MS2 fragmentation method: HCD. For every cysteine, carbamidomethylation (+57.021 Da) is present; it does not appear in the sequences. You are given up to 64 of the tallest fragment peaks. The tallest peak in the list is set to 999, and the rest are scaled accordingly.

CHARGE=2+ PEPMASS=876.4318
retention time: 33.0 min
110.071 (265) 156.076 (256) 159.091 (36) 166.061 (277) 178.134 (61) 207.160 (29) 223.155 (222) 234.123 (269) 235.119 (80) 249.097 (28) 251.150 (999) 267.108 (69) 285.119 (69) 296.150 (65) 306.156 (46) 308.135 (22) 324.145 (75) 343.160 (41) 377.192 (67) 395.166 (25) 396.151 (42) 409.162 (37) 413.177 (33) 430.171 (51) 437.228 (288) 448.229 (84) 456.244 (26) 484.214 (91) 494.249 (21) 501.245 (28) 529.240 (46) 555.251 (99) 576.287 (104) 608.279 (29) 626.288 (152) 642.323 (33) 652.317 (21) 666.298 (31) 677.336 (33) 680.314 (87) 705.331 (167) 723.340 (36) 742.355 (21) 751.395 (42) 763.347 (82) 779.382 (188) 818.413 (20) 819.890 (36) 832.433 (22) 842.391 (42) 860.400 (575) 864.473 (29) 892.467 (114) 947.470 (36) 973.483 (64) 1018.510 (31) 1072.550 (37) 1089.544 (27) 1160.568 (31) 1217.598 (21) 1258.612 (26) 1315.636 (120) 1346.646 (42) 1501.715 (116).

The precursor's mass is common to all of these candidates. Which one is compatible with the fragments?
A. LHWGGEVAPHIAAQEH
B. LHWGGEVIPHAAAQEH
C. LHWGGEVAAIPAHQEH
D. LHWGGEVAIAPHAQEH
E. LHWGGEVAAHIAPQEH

Option: B; peptide: LHWGGEVIPHAAAQEH. The b and y ion matches total 17 for A, 20 for B, 14 for C, 15 for D and 14 for E.

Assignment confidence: 99%
Peak assignments:
  110.071 imm. H
  156.076 y1
  159.091 imm. W
  223.155 a2
  235.119 int. PH
  251.150 b2
  267.108 y2-H2O
  285.119 y2
  296.150 int. HW-CO
  306.156 int. PHA
  324.145 int. HW
  343.160 int. GGEV
  377.192 int. PHAA
  395.166 y3-H2O
  396.151 y3-NH3
  413.177 y3
  430.171 int. WGGE
  437.228 b3
  448.229 int. PHAAA
  484.214 y4
  494.249 b4
  555.251 y5
  576.287 int. PHAAAQ
  608.279 y6-H2O
  626.288 y6
  652.317 a6
  680.314 b6
  742.355 y14-H2O 2+
  763.347 y7
  779.382 b7
  819.890 y15 2+
  842.391 y8-H2O
  860.400 y8
  864.473 a8
  892.467 b8
  973.483 y9
  1072.550 y10
  1258.612 y12
  1315.636 y13
  1501.715 y14